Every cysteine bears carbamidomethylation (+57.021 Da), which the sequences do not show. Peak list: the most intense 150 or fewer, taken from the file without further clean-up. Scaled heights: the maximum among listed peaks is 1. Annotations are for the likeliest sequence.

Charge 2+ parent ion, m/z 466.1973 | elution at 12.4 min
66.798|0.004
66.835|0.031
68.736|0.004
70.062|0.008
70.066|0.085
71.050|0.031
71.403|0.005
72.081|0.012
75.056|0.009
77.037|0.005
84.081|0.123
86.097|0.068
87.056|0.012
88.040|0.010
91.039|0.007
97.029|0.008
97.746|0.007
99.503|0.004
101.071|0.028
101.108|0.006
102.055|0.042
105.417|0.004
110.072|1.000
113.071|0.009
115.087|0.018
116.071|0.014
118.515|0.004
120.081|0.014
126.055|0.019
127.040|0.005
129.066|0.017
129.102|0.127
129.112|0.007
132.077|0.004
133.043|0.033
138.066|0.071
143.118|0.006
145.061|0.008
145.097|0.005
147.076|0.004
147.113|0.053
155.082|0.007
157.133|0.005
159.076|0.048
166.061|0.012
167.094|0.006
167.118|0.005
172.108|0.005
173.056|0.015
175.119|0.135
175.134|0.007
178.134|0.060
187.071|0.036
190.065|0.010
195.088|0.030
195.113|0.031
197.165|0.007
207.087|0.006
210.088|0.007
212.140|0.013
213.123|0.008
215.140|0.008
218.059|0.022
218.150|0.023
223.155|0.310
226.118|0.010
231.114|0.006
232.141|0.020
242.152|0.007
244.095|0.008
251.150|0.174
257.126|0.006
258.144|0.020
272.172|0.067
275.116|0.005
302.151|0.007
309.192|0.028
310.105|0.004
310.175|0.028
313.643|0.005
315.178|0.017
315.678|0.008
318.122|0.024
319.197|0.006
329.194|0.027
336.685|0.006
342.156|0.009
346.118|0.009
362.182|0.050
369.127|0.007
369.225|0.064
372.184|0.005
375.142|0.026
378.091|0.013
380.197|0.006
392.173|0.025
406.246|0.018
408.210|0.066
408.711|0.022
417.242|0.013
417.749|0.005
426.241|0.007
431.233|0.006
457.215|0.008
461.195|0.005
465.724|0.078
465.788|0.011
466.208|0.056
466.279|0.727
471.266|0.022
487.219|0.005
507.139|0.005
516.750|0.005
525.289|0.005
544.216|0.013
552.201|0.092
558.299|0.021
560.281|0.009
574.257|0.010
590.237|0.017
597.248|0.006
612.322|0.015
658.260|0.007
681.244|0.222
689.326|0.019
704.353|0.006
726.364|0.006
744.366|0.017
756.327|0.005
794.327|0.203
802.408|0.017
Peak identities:
175.119,y1
392.173,y3
552.201,y4
681.244,y5
794.327,y6
251.150,b2
380.197,b3
597.248,b5
318.122,y2-NH3
375.142,y3-NH3
362.182,b3-H2O
223.155,a2
190.065,int CG-CO
218.059,int CG
378.091,int CGC
86.097,imm L/I
102.055,imm E
110.072,imm H
129.112,imm R
133.043,imm C(cam)
Possible identities:
* HLECGCR 0.99
Modified residues: only the fixed ones
Calculated mass: 930.3800 Da
Precursor error: +0.0 ppm
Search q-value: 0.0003
Order not fixed by the main ion series: none

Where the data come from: The specimen is from Canis lupus familiaris. Experimental condition: strain: adipose-derived mesenchymal stem cells; material: secretome (conditioned culture medium); health: healthy donor; medium: serum-free DMEM low glucose, 48 h; extract: TCA/deoxycholate protein precipitation, trypsin digest. Digestion: trypsin. Mass spectrometer: Q Exactive Plus.